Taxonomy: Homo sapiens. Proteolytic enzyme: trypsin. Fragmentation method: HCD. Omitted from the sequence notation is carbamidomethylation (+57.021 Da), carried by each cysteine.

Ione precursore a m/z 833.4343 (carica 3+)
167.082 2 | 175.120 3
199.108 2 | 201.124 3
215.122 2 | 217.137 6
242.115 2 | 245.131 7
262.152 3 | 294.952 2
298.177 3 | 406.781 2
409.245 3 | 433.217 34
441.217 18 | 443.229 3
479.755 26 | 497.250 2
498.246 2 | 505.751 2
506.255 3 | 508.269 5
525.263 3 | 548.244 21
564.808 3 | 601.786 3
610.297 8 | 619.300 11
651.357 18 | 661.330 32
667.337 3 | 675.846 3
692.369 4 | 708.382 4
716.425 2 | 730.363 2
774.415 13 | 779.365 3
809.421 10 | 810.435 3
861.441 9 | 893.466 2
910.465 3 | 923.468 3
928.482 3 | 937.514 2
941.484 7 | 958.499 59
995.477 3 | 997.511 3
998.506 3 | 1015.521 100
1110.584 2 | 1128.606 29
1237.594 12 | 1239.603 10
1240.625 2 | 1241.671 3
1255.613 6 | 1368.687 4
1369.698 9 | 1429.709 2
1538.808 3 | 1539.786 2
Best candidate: MLPTPIGTNSGTSLLGPSLLDGNSR
P(correct): 99%
PTMs: none; Chemical formula: C106H180N30O37S; Protein: Protein cramped-like (CRAMP1, Q96RY5); Protein positions: 1178-1202
Marked peaks: 1015.521 = y10 | 958.499 = y9 | 433.217 = y4 | 661.330 = y6 | 1128.606 = y11 | 479.755 = y9++ | 548.244 = y5 | 774.415 = y7 | 1239.603 = b13-H2O | 861.441 = y8 | 245.131 = b2 | 941.484 = y9-NH3 | 217.137 = a2 | 508.269 = y10++ | 298.177 = PSL internal | 262.152 = y2 | 175.120 = y1 | 923.468 = y19++ | 998.506 = y10-NH3 | 995.477 = b10-NH3 | 997.511 = y10-H2O | 443.229 = b4 | 564.808 = y11++ | 1241.671 = y12 | 201.124 = SL internal | 409.245 = LPTP internal | 199.108 = PT internal | 1110.584 = y11-H2O | 242.115 = GPS internal